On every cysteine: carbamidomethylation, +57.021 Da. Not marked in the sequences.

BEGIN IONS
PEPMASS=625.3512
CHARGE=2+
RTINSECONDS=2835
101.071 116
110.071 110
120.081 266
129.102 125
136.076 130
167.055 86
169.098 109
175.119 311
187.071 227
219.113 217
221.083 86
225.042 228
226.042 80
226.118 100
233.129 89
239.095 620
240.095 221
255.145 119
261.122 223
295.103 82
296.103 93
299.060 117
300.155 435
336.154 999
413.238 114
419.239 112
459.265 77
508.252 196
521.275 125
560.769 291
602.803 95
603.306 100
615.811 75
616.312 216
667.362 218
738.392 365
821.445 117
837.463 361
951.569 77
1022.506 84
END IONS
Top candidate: DALLVAAHAGGVR
Reliability: very likely, 90%
Modifications: none; Molecular formula: C54H92N18O16; Theoretical neutral mass: 1248.6939 Da; Mass error: -4.8 ppm; Share of listed intensity explained: 30%; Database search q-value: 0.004
Assignments:
- b3, 300.16
- y8, 738.39
- y9, 837.46
- y1, 175.12
- b2, 187.07
- y7, 667.36
- b4, 413.24
- y9++, 419.24
- imm. H, 110.07
- y5, 459.27

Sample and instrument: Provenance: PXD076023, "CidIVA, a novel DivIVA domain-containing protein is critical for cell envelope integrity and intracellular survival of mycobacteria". Recorded for this sample: organism: Mycobacterium smegmatis; material: cell lysate immunoprecipitate; treatment: anti-FLAG pull-down; time: 12 h growth. The enzyme used for digestion was trypsin. Spectra from orbitrap, fragmentation method HCD.